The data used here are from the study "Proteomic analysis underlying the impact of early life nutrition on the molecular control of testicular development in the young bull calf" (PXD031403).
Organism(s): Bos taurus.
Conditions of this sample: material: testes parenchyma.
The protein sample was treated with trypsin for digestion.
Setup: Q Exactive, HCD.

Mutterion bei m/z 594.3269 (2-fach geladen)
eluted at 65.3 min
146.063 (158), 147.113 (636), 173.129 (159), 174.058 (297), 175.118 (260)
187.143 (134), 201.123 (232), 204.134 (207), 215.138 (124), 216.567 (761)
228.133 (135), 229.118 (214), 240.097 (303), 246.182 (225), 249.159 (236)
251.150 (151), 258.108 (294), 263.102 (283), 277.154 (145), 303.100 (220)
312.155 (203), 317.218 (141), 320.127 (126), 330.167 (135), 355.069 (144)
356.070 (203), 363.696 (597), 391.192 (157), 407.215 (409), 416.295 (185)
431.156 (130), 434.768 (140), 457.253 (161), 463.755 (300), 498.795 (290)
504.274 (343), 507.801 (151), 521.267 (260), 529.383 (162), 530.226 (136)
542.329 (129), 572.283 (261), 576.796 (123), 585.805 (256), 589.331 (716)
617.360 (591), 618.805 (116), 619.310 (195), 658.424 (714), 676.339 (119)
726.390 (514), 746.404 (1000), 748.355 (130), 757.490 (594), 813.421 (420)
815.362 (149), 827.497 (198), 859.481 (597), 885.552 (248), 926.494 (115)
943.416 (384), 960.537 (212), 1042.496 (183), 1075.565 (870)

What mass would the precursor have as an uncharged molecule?
It is 1186.639 Da, since (m/z − 1.00728) × 2 gives that value.

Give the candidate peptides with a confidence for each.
{"[Acetyl]-MEQVEILRK": "99%"}

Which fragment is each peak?
a1: 146.06
y1: 147.11
b1: 174.06
b2: 303.10
y3: 416.30
b3: 431.16
y7-NH3^2: 434.77
y8-H2O^2: 498.80
y8^2: 507.80
b8^2: 521.27
y4: 529.38
b4: 530.23
precursor-NH3^2: 585.81
y5: 658.42
y6: 757.49
y7: 885.55
Likely co-fragmented peptide: IDTIEIITDR/2 at m/z 594.83, with y1 175.12, b2 229.12, b3 330.17, y3 391.19, y4 504.27, y5 617.36, y6 746.40, y7 859.48, y8 960.54, y9 1075.57